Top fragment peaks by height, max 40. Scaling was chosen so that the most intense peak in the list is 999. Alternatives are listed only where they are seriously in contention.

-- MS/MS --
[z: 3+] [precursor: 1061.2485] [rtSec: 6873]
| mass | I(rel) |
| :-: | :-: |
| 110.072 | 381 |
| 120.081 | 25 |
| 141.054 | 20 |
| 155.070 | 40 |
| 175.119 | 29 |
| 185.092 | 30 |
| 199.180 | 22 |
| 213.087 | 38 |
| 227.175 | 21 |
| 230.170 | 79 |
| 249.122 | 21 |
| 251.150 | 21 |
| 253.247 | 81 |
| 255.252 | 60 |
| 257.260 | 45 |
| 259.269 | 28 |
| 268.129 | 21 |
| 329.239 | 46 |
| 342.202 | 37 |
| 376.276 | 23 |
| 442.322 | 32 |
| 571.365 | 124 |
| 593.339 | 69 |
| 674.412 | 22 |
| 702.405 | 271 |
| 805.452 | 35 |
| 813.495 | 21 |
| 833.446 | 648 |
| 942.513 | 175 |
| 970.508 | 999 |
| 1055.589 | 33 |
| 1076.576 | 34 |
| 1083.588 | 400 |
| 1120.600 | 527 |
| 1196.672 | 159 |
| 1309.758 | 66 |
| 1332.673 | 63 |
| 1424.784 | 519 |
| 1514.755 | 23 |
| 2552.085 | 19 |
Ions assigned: y1 at 175.12 | y5 at 593.34 | y10 at 1120.60 | y12 at 1332.67 | b1 at 329.24 | b2 at 442.32 | b3 at 571.37 | b4 at 702.41 | b5 at 833.45 | b6 at 970.51 | b7 at 1083.59 | b8 at 1196.67 | b9 at 1309.76 | b10 at 1424.78 | y14-NH3 at 1514.76 | a4 at 674.41 | a5 at 805.45 | a6 at 942.51 | a7 at 1055.59 | int. PS at 185.09 | int. LL-CO at 199.18 | int. PD at 213.09 | int. LL at 227.18 | int. TF at 249.12 | int. HL at 251.15 | int. LLD at 342.20 | H immonium at 110.07 | F immonium at 120.08 | intact tag at 230.17
Putative peptide: (tmt)-VLEMMHLLLDILQAPDPSTLETFLGR [more likely than not] / (tmt)-VLEMMHLLLDLLQAPDPSTLETFLGR [less likely]
Measured neutral mass: 3180.724 Da

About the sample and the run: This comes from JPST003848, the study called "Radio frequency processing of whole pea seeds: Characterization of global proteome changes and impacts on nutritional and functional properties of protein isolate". The material is from Lathyrus oleraceus subsp. oleraceus. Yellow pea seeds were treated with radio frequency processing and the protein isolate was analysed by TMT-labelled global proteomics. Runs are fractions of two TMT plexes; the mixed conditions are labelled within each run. Recorded for this sample: material: seed protein isolate. The proteins had been digested by trypsin. Measured on Q Exactive.